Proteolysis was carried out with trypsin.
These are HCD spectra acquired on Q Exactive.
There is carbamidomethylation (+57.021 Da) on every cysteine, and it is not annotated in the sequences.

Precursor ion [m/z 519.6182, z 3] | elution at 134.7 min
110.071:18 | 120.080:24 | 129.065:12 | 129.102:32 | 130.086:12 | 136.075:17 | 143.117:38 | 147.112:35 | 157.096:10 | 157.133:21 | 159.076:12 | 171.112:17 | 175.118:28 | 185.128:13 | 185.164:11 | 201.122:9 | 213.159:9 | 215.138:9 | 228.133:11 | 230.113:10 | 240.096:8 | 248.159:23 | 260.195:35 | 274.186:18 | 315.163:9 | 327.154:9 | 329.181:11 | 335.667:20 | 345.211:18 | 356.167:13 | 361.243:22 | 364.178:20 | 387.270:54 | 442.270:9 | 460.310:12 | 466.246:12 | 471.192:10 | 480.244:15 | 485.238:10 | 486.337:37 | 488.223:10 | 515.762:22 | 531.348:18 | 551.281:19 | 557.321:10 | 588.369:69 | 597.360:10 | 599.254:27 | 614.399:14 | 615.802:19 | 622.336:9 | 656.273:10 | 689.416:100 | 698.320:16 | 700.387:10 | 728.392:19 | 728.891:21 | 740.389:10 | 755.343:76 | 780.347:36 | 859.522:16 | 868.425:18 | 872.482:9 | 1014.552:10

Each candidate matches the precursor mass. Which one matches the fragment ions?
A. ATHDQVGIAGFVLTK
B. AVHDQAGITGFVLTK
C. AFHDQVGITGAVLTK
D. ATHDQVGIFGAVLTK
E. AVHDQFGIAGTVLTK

Chosen: C (AFHDQVGITGAVLTK). How many b and y ions match? 4 for A, 5 for B, 16 for C, 7 for D and 11 for E.

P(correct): 0.99
Assignments: 110.07 H immonium; 120.08 F immonium; 129.07 int. GA; 129.10 y1-H2O; 130.09 y1-NH3; 143.12 int. GI-CO; 147.11 y1; 157.10 int. VG; 159.08 int. TG; 171.11 int. GI; 185.16 int. VL-CO; 213.16 int. VL; 215.14 int. IT; 228.13 int. QV; 230.11 int. TGA; 248.16 y2; 329.18 int. GITG; 345.21 y7++; 356.17 b3; 361.24 y3; 460.31 y4; 471.19 b4; 485.24 b9++; 531.35 y5; 588.37 y6; 599.25 b5; 689.42 y7; 698.32 b6; 755.34 b7; 859.52 y9; 868.43 b8